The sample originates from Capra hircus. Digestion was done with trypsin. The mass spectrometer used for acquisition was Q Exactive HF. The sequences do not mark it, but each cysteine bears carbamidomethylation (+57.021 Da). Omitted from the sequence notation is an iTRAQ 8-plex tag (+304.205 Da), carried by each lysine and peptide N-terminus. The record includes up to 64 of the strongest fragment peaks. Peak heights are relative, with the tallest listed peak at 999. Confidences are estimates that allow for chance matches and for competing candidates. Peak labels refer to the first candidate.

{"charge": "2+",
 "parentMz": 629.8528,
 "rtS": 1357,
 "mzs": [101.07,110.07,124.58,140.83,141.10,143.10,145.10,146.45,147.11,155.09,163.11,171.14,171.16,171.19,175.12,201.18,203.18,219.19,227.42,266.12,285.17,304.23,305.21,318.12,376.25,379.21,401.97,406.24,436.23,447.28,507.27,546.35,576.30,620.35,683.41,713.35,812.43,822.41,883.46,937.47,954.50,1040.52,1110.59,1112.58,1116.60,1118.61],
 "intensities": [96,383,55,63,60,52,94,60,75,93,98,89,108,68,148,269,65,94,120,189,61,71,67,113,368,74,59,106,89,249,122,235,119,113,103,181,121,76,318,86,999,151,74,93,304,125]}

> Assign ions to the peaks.
175.12 y1, 576.30 y4, 713.35 y5, 812.43 y6, 883.46 y7, 376.25 b1, 447.28 b2, 546.35 b3, 683.41 b4, 406.24 b5++, 318.12 y2-NH3, 379.21 int(HQL), 436.23 int(AVHQ), 101.07 immonium Q, 110.07 immonium H, 305.21 whole tag

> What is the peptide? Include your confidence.
1. AAVHQLCR (99%)

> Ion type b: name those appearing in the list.
b1, b2, b3, b4 and b5.

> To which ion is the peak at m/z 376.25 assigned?
The identity of the m/z 376.25 peak is b1: the first residue (A), charge 1+.

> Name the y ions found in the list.
y1, y4, y5, y6 and y7.

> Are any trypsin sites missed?
None were missed.